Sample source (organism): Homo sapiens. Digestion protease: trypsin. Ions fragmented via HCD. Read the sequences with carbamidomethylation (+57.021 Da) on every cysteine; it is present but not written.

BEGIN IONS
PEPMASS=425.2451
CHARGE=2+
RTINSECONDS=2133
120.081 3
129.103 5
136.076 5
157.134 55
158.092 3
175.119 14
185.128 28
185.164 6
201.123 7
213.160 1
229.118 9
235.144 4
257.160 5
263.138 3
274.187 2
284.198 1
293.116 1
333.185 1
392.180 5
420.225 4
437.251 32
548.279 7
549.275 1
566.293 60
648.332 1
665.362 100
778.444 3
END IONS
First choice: ALVEYVR (0.99)
Modifications: none
Elemental formula: C39H64N10O11
Theoretical neutral mass: 848.4756 Da
Matched intensity: 97%
Fragment matches:
y1 175.119
y2 274.187
y3 437.251
y4 566.293
y5 665.362
y5²⁺ 333.185
y6 778.444
b2 185.128
b3 284.198
y1-NH3 158.092
y2-NH3 257.160
y3-NH3 420.225
y4-H2O 548.279
y5-NH3 648.332
a2 157.134
internal LV-CO 185.164
internal VE-CO 201.123
internal LV 213.160
internal VE 229.118
internal YV-CO 235.144
internal YV 263.138
internal EY 293.116
internal VEY 392.180
imm(Y) 136.076